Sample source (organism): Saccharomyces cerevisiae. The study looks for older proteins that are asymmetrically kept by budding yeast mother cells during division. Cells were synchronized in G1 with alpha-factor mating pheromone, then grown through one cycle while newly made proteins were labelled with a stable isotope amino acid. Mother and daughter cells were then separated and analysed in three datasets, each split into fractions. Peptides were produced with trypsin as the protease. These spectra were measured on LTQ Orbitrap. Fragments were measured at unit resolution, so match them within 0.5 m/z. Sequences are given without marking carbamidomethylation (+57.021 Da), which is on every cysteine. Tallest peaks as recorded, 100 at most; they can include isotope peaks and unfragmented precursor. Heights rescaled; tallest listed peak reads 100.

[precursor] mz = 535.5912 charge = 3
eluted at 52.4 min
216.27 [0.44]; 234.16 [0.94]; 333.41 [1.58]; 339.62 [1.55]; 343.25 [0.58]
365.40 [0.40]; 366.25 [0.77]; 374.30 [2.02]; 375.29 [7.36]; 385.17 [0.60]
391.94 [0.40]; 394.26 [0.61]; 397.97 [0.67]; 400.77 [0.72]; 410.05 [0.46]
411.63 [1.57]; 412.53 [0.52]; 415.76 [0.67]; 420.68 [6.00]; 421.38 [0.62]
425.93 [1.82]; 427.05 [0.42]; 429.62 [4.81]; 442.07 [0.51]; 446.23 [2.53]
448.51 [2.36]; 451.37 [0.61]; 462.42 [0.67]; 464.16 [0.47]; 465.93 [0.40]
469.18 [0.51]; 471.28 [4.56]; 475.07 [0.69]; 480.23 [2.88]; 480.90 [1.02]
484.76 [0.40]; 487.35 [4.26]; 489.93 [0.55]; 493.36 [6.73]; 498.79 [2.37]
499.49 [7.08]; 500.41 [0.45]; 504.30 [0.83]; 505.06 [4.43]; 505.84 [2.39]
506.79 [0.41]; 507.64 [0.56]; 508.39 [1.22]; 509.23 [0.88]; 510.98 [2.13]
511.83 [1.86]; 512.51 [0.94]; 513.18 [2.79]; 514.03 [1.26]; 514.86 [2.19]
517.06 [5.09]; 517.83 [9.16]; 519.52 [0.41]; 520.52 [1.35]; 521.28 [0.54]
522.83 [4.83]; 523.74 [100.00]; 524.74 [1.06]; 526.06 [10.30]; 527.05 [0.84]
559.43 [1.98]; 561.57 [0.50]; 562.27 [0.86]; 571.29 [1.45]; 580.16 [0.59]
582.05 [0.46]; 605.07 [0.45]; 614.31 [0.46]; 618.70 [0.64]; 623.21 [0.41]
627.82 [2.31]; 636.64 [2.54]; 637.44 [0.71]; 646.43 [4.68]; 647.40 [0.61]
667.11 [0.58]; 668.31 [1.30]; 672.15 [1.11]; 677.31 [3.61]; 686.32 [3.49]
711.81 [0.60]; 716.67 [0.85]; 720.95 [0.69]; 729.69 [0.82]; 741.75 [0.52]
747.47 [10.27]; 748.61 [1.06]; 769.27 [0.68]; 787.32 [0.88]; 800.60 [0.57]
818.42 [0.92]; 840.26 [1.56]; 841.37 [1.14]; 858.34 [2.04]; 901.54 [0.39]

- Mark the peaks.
  446.23 y4+, 646.43 y6+, 747.47 y7+, 374.30 y7++, 526.06 b5+, 858.34 b8+, 429.62 b8++, 480.23 b9++, 523.74 b10++, 527.05 b5+ M+1, 647.40 y6+ M+1, 748.61 y7+ M+1

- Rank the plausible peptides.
  EDHSGCTATSILVSK - 99%

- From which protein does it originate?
  Protein phosphatase 2C homolog 2 (PTC2, P39966), residues 115 to 129.

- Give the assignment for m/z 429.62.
  m/z 429.62 is due to b8++, that is, the first 8 residues (EDHSGCTA), charge 2+.

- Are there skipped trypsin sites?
  No, none.

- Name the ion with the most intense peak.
  The ion observed at m/z 523.74 is b10++. It represents the first 10 residues (EDHSGCTATS), charge 2+.